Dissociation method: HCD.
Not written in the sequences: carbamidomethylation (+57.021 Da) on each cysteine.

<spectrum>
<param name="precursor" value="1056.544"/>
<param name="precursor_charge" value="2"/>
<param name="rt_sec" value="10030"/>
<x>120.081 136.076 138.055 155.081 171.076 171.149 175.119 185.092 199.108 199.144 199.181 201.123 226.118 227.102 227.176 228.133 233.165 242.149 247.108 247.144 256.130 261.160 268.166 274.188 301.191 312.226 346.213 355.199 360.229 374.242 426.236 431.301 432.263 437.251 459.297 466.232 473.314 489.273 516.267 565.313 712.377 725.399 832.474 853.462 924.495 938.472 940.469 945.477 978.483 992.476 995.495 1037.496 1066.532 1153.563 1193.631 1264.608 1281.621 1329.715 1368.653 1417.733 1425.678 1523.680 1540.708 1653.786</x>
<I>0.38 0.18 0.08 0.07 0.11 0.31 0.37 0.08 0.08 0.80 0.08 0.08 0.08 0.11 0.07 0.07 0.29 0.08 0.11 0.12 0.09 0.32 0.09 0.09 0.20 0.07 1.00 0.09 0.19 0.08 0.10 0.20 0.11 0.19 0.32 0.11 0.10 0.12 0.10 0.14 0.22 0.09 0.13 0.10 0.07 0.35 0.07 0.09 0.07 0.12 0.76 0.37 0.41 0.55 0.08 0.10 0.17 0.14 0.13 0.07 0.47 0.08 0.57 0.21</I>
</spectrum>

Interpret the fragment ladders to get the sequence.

The precursor m/z of 1056.544 at charge 2+ translates to a neutral mass of 2111.073 Da.

y ions in order from the C-terminus, measured from water plus a proton (19.018):
y1 175.119: +156.101 = R
y2 274.188: +99.069 = V
y3 437.251: +163.063 = Y
y4 565.313: +128.062 = Q
y5 712.377: +147.064 = F
y7 938.472: +226.095 = tentatively E + P, order unknown
y8 995.495: +57.023 = G
y9 1066.532: +71.037 = A
y10 1153.563: +87.031 = S
y11 1281.621: +128.058 = Q
y12 1368.653: +87.032 = S
y13 1425.678: +57.025 = G
y14 1540.708: +115.030 = D
y15 1653.786: +113.078 = L/I
From: last y ion; to: whole peptide (MH+); difference: 458.29 = a gap that this step does not resolve

Start at 1.007 (a proton) and follow the b series from the N-terminus:
b2 199.144: +198.137 = possibly V + V
b3 346.213: +147.069 = F
b4 459.297: +113.084 = L/I

So far the sequence reads [gap 198.137]FLLDGSQSAG[gap 226.095]FQYVR, with masses in place of the unread parts. Read L as L or I.

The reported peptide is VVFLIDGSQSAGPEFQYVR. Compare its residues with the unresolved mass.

The gap of 198.137 is VV, calculated 198.137.
The gap of 226.095 is PE, calculated 226.095.
Its calculated mass is 2111.069 Da, and the precursor gives 2111.073.

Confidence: 99%
Peak identities: 175.119 [y1], 274.188 [y2], 437.251 [y3], 565.313 [y4], 712.377 [y5], 938.472 [y7], 995.495 [y8], 1066.532 [y9], 1153.563 [y10], 1281.621 [y11], 1368.653 [y12], 1425.678 [y13], 1540.708 [y14], 1653.786 [y15], 199.144 [b2], 346.213 [b3], 459.297 [b4], 1523.680 [y14-NH3], 171.149 [a2], 431.301 [a4], 155.081 [internal GP], 199.108 [internal PE-CO], 199.181 [internal LI-CO], 226.118 [internal AGP], 227.102 [internal PE], 227.176 [internal LI], 233.165 [internal FL-CO], 247.144 [internal VF], 261.160 [internal FL], 360.229 [internal VFL], 374.242 [internal FLI], 473.314 [internal VFLI], 489.273 [internal FLID], 120.081 [F immonium], 136.076 [Y immonium]